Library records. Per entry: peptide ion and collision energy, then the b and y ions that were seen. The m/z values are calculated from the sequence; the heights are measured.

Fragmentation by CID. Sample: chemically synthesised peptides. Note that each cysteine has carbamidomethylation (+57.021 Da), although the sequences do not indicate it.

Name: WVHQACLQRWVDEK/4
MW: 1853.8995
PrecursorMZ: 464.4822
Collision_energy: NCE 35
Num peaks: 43
147.1128 4 y1+
196.0948 1 y3++
212.1106 1 b3++
276.1399 100 b4++
276.1554 100 y2+
278.1486 3 y6+++
286.1550 3 b2+
311.6584 8 b5++
358.5294 4 y8+++
391.1823 6 y3+
391.6738 12 b6++
393.8662 9 b9+++
411.8730 3 y9+++
416.7192 7 y6++
423.2139 7 b3+
448.2158 10 b7++
455.8926 43 b10+++
478.2383 6 y11+++
480.7485 20 y7++
488.9154 5 b11+++
490.2508 4 y4+
512.2451 4 b8++
523.9246 33 y12+++
537.2905 34 y8++
551.2725 3 b4+
570.2719 26 b13+++
590.2957 15 b9++
617.3058 28 y9++
622.3096 10 b5+
652.8244 13 y10++
676.3301 4 y5+
683.3353 13 b10++
716.8537 18 y11++
732.8695 3 b11++
782.3403 13 b6+
785.3832 1 y12++
790.3830 4 b12++
832.4312 1 y6+
834.9174 1 y13++
895.4243 1 b7+
960.4897 1 y7+
1023.4829 1 b8+
1304.6416 1 y10+

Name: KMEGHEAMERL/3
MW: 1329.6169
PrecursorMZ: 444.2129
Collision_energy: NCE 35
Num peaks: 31
130.5750 1 b2++
132.1019 1 y1+
195.0963 4 b3++
209.1264 1 y3++
223.6070 1 b4++
260.1427 2 b2+
274.6467 9 y4++
288.2030 20 y2+
292.1365 26 b5++
356.6578 60 b6++
374.6866 6 y6++
389.1853 6 b3+
392.1763 41 b7++
417.2456 36 y3+
443.2160 1 y7++
446.2068 1 b4+
457.6966 7 b8++
471.7267 52 y8++
522.2179 6 b9++
536.2480 43 y9++
548.2861 74 y4+
583.2657 36 b5+
619.3232 100 y5+
712.3083 1 b6+
748.3658 41 y6+
783.3454 1 b7+
885.4247 1 y7+
914.3859 1 b8+
942.4462 4 y8+
1043.4285 1 b9+
1071.4888 1 y9+

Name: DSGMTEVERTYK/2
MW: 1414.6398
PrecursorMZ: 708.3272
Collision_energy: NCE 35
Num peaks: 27
203.0663 1 b2+
260.0877 9 b3+
310.1761 6 y2+
391.1282 3 b4+
398.2216 5 y6++
411.2238 5 y3+
462.7429 1 y7++
492.1759 4 b5+
503.2189 2 b9++
513.2667 6 y8++
553.7428 6 b10++
567.3250 30 y4+
607.2977 20 y10++
621.2184 10 b6+
635.2744 8 b11++
650.8137 100 y11++
696.3675 25 y5+
720.2869 3 b7+
795.4359 29 y6+
849.3295 4 b8+
924.4785 17 y7+
1005.4306 9 b9+
1025.5262 27 y8+
1106.4783 14 b10+
1156.5667 3 y9+
1213.5881 2 y10+
1269.5416 17 b11+

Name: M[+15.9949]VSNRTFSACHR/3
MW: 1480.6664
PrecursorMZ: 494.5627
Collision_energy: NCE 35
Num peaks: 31
156.5926 1 y2++
175.1190 3 y1+
236.6079 1 y3++
247.1111 7 b2+
272.1265 2 y4++
302.6472 1 b5++
312.1779 2 y2+
315.6425 4 y5++
334.1431 1 b3+
353.1711 2 b6++
389.1767 2 y6++
426.7053 4 b7++
448.1860 2 b4+
470.2213 4 b8++
472.2085 10 y3+
505.7398 1 b9++
517.7510 2 y8++
543.2456 7 y4+
574.7725 8 y9++
604.2872 2 b5+
618.2886 100 y10++
630.2776 15 y5+
654.2846 4 b11++
667.8228 14 y11++
705.3348 2 b6+
777.3461 2 y6+
852.4033 1 b7+
878.3937 1 y7+
939.4353 1 b8+
1010.4724 1 b9+
1170.5031 1 b10+

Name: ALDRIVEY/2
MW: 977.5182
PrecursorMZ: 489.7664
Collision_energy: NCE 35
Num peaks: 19
182.0812 39 y1+
185.1284 4 b2+
285.1739 1 b5++
300.1554 1 b3+
311.1237 25 y2+
334.7081 2 b6++
340.1923 1 y5++
397.7058 1 y6++
399.2294 22 b7++
410.1922 7 y3+
454.2478 2 y7++
456.2565 3 b4+
523.2762 2 y4+
569.3406 13 b5+
668.4090 100 b6+
679.3774 2 y5+
794.4043 16 y6+
797.4516 85 b7+
907.4883 1 y7+

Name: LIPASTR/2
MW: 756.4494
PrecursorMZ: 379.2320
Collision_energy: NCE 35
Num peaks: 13
175.1190 1 y1+
217.6215 1 y4++
227.1754 32 b2+
266.1479 100 y5++
276.1666 1 y2+
322.6899 1 y6++
324.2282 1 b3+
363.1987 1 y3+
395.2653 1 b4+
434.2358 1 y4+
482.2973 1 b5+
531.2885 62 y5+
583.3450 1 b6+

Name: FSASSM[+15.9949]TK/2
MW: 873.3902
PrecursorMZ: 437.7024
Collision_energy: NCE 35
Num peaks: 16
147.1128 2 y1+
235.1077 38 b2+
248.1605 2 y2+
285.1336 1 y5++
306.1448 4 b3+
320.6522 2 y6++
364.1682 2 y7++
393.1768 8 b4+
395.1959 10 y3+
480.2089 1 b5+
482.2279 14 y4+
569.2599 32 y5+
627.2443 3 b6+
640.2971 100 y6+
727.3291 25 y7+
728.2920 9 b7+

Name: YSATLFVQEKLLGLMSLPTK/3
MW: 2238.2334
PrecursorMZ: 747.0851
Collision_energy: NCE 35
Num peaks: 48
229.6523 1 y4++
248.1605 1 y2+
251.1026 3 b2+
273.1683 1 y5++
322.1397 1 b3+
345.2133 26 y3+
395.2306 2 y7++
423.1874 4 b4+
458.2973 47 y4+
480.2834 7 y9++
536.2715 8 b5+
536.8254 4 y10++
545.3293 37 y5+
584.3058 9 b10++
600.8729 6 y11++
640.8479 29 b11++
665.3942 9 y12++
676.3698 48 y6+
683.3399 23 b6+
697.3900 31 b12++
725.9006 17 b13++
729.4235 23 y13++
778.9576 15 y14++
782.4083 36 b7+
782.4427 36 b14++
789.4539 18 y7+
846.4753 100 y8+
852.4919 51 y15++
909.0339 28 y16++
910.4669 12 b8+
948.0210 20 b17++
959.5577 46 y17++
959.5594 46 y9+
995.0763 42 y18++
996.5474 26 b18++
1038.5923 14 y19++
1039.5095 23 b9+
1047.0712 25 b19++
1072.6434 5 y10+
1167.6045 6 b10+
1200.7384 2 y11+
1280.6885 11 b11+
1329.7810 1 y12+
1393.7726 1 b12+
1450.7941 1 b13+
1563.8781 1 b14+
1703.9764 1 y15+
1781.9506 1 b16+

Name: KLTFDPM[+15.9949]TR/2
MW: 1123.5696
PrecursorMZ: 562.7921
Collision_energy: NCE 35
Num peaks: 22
175.1190 1 y1+
242.1863 7 b2+
260.6310 1 y4++
276.1666 1 y2+
303.1683 1 b5++
318.1445 1 y5++
343.2340 3 b3+
391.6787 1 y6++
423.2020 1 y3+
425.2124 1 b7++
442.2025 1 y7++
490.3024 5 b4+
498.7446 1 y8++
520.2548 100 y4+
605.3293 64 b5+
635.2817 9 y5+
702.3821 1 b6+
782.3502 17 y6+
849.4175 1 b7+
883.3978 53 y7+
950.4652 1 b8+
996.4819 26 y8+

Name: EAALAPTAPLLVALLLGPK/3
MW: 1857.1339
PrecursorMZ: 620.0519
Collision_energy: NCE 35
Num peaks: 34
201.0870 4 b2+
244.1656 7 y2+
264.1812 1 y5++
272.1241 4 b3+
301.1870 26 y3+
356.2418 7 y7++
385.2082 5 b4+
405.7760 6 y8++
414.2711 14 y4+
456.2453 20 b5+
462.3181 5 y9++
527.3552 21 y5+
553.2980 34 b6+
567.3865 9 y11++
640.4392 15 y6+
653.4288 2 y13++
654.3457 5 b7+
701.9553 100 y14++
711.4763 12 y7+
725.3828 6 b8+
737.4738 44 y15++
794.0158 13 y16++
810.5447 9 y8+
822.4356 7 b9+
829.5344 19 y17++
923.6288 2 y9+
935.5197 4 b10+
1036.7129 1 y10+
1048.6038 2 b11+
1133.7656 2 y11+
1147.6721 1 b12+
1204.8027 1 y12+
1218.7092 1 b13+
1331.7933 1 b14+

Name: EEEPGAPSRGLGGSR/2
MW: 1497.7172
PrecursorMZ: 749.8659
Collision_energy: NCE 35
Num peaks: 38
259.0925 1 b2+
262.1510 1 y2+
319.1725 1 y3+
351.7039 1 y7++
376.1939 2 y4+
388.1351 1 b3+
395.2199 1 y8++
443.7463 4 y9++
477.2198 1 b9++
479.2649 3 y10++
485.1878 1 b4+
489.2780 1 y5+
505.7305 1 b10++
507.7756 2 y11++
542.2093 1 b5+
546.2994 8 y6+
556.3020 100 y12++
562.2725 1 b11++
590.7833 1 b12++
613.2464 3 b6+
619.2940 1 b13++
620.8233 49 y13++
685.3445 38 y14++
702.4006 1 y7+
710.2991 1 b7+
789.4326 1 y8+
886.4854 2 y9+
953.4323 3 b9+
957.5225 1 y10+
1010.4537 1 b10+
1014.5439 1 y11+
1111.5967 1 y12+
1123.5378 1 b11+
1180.5593 1 b12+
1237.5808 1 b13+
1240.6393 1 y13+
1324.6128 3 b14+
1369.6819 1 y14+

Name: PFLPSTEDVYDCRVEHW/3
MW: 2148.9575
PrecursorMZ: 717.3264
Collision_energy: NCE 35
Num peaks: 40
205.0972 2 y1+
236.1030 1 y3++
245.1284 7 b2+
342.1561 3 y2+
358.2125 7 b3+
443.7031 10 y6++
455.2653 1 b4+
471.1987 1 y3+
501.2165 4 y7++
542.2973 5 b5+
570.2671 3 y4+
582.7482 2 y8++
632.2824 10 y9++
643.3450 4 b6+
689.7959 24 y10++
726.3682 3 y5+
754.3171 4 y11++
772.3876 1 b7+
790.8561 1 b13++
804.8410 4 y12++
840.3903 3 b14++
848.3570 5 y13++
886.3988 8 y6+
887.4146 10 b8+
896.8834 100 y14++
904.9116 3 b15++
953.4254 22 y15++
973.4411 13 b16++
986.4829 2 b9+
1001.4258 3 y7+
1026.9596 3 y16++
1149.5463 1 b10+
1164.4891 2 y8+
1263.5575 1 y9+
1264.5732 4 b11+
1378.5845 1 y10+
1424.6039 1 b12+
1608.6747 1 y12+
1695.7068 1 y13+
1808.8159 1 b15+

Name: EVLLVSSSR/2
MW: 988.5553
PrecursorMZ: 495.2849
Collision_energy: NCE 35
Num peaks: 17
175.1190 3 y1+
229.1183 7 b2+
262.1510 3 y2+
268.1454 1 y5++
342.2024 7 b3+
349.1830 12 y3+
381.2294 6 y7++
436.2150 100 y4+
455.2864 13 b4+
535.2834 73 y5+
554.3548 15 b5+
641.3868 4 b6+
648.3675 17 y6+
728.4189 1 b7+
761.4516 17 y7+
815.4509 1 b8+
860.5200 1 y8+

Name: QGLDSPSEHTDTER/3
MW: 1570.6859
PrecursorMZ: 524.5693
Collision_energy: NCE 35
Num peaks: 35
152.5844 1 y2++
175.1190 3 y1+
186.0873 1 b2+
203.1082 1 y3++
260.6217 1 y4++
299.1714 3 b3+
304.1616 1 y2+
311.1456 1 y5++
379.6750 15 y6++
405.2092 11 y3+
414.1983 4 b4+
444.1963 3 y7++
476.2120 2 b9++
487.7123 11 y8++
501.2303 4 b5+
520.2361 7 y4+
526.7358 1 b10++
536.2387 59 y9++
579.7547 100 y10++
584.2493 1 b11++
598.2831 1 b6+
621.2839 19 y5+
634.7731 1 b12++
637.2682 51 y11++
685.3151 1 b7+
693.8102 16 y12++
699.2944 1 b13++
722.3210 6 y13++
758.3428 5 y6+
814.3577 1 b8+
887.3854 1 y7+
951.4166 1 b9+
974.4174 1 y8+
1052.4644 1 b10+
1071.4701 1 y9+